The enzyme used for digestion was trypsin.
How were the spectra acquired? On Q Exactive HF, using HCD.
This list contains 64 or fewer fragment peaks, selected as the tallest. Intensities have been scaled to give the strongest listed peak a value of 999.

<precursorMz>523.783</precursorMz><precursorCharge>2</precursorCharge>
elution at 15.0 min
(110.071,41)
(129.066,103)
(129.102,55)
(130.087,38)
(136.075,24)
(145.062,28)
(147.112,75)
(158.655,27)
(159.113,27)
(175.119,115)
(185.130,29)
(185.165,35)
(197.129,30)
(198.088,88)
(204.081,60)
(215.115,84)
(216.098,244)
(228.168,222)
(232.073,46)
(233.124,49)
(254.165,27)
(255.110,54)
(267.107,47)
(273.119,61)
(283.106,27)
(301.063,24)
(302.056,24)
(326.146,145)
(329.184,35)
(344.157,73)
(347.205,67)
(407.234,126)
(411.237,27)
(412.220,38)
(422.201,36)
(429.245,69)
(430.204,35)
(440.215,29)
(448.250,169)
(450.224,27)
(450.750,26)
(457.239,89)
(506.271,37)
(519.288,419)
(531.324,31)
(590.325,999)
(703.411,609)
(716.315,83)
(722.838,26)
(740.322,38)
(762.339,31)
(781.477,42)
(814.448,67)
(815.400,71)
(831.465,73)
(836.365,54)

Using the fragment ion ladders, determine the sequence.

For precursor m/z 523.783 and charge 2+: neutral mass 1045.551 Da.

y ions, from the C-terminus, starting at water plus a proton (19.018):
y1 175.119: +156.101 = R
y3 347.205: +172.086 = tentatively A + T, order unknown
y4 448.250: +101.045 = T
y5 519.288: +71.038 = A
y6 590.325: +71.037 = A
y7 703.411: +113.086 = L/I
y8 831.465: +128.054 = Q
From the last y ion up to MH+: 215.09 = tentatively N + T, or Q + S, order unknown

Here is the b series, read from the N-terminus and starting from a proton (1.007):
b? 129.066: +128.059 = tentatively Q, or A + G, order unknown
b? 216.098: +87.032 = S
b? 344.157: +128.059 = Q
b? 457.239: +113.082 = L/I

From these steps alone: {128.059}SQLAAT{172.086}R. Read L as L or I.

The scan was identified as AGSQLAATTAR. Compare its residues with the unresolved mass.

AG accounts for the 128.059 gap (calc. 128.059).
TA accounts for the 172.086 gap (calc. 172.085).
The whole peptide comes to 1045.552 Da, against 1045.551 measured.

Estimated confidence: high
Identified fragments: 175.119: y1, 347.205: y3, 448.250: y4, 519.288: y5, 590.325: y6, 703.411: y7, 831.465: y8, 129.066: b2, 216.098: b3, 344.157: b4, 457.239: b5, 814.448: y8-NH3, 407.234: y8-H2O²⁺, 450.750: y9-H2O²⁺, 198.088: b3-H2O, 326.146: b4-H2O, 440.215: b5-NH3, 429.245: a5, 145.062: int GS, 185.130: int LA, 255.110: int GSQ-H2O, 273.119: int GSQ, 329.184: int SQL